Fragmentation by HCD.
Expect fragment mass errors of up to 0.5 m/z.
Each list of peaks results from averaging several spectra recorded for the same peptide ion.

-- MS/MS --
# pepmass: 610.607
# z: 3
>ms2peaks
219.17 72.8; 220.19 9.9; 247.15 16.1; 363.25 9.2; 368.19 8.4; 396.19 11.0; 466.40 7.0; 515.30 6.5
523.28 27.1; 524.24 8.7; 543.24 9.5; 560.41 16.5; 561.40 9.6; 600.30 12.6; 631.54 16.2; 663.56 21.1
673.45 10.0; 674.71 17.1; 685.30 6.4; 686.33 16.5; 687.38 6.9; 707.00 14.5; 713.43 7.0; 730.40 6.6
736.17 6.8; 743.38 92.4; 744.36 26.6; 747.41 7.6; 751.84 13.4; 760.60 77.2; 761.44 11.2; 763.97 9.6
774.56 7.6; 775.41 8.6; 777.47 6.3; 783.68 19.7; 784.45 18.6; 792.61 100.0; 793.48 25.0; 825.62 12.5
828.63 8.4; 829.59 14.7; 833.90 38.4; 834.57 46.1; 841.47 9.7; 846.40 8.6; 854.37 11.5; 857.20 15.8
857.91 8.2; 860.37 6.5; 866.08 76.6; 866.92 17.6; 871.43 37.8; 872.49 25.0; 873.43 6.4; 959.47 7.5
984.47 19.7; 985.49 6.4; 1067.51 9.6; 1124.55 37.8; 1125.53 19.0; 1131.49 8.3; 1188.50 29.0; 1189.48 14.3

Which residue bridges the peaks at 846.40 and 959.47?
A gap of 113.07 fits leucine or isoleucine (L/I), residue mass 113.08.

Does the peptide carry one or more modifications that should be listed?
Yes. Mods: oxidation on M8 and carbamidomethylation on C13.

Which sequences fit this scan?
VFGNSHGM[Oxidation]LQGYC[Carbamidomethyl]STR, 0.99

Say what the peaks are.
363.25: y3 | 523.28: y4 | 686.33: y5 | 743.38: y6 | 871.43: y7 | 984.47: y8 | 1131.49: y9 | 1188.50: y10 | 663.56: y11^2 | 707.00: y12^2 | 763.97: y13^2 | 792.61: y14^2 | 866.08: y15^2 | 247.15: b2 | 846.40: b8 | 959.47: b9 | 828.63: b15^2 | 854.37: y7-17 | 219.17: a2 | 524.24: y4+i | 687.38: y5+i | 744.36: y6+i | 872.49: y7+i | 985.49: y8+i | 1189.48: y10+i